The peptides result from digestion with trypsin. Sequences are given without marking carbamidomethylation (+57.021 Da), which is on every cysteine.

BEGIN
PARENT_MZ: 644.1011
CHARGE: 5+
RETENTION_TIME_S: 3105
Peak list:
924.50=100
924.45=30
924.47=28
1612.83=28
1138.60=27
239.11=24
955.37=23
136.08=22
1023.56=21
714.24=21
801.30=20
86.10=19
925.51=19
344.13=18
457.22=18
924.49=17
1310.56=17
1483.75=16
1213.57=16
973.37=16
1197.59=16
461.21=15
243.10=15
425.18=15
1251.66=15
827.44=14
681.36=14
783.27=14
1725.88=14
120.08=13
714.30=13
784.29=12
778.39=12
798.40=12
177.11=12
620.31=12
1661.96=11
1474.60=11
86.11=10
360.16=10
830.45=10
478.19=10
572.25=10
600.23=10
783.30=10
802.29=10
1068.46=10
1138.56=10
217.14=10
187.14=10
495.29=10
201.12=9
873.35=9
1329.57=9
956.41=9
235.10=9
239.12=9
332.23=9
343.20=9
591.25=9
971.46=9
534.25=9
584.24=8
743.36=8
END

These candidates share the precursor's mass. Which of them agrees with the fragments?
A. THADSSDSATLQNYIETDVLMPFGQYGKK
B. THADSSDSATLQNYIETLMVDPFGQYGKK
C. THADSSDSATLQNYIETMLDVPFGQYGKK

Select C (THADSSDSATLQNYIETMLDVPFGQYGKK). For the b and y ions, the match counts are 11 for A, 12 for B and 14 for C.

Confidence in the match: near certain
What each peak is: 120.08 = immonium F; 239.11 = b2; 332.23 = y3; 343.20 = int(TLQ); 360.16 = int(MLD); 425.18 = b4; 478.19 = b10-H2O++; 495.29 = y4; 783.30 = b8-H2O; 798.40 = y14-NH3++; 801.30 = b8; 827.44 = y7; 924.49 = y8; 955.37 = b10-H2O; 973.37 = b10; 1023.56 = y9; 1068.46 = b11-H2O; 1138.60 = y10; 1251.66 = y11; 1310.56 = b13-H2O; 1474.60 = b14-NH3; 1483.75 = y13; 1612.83 = y14; 1725.88 = y15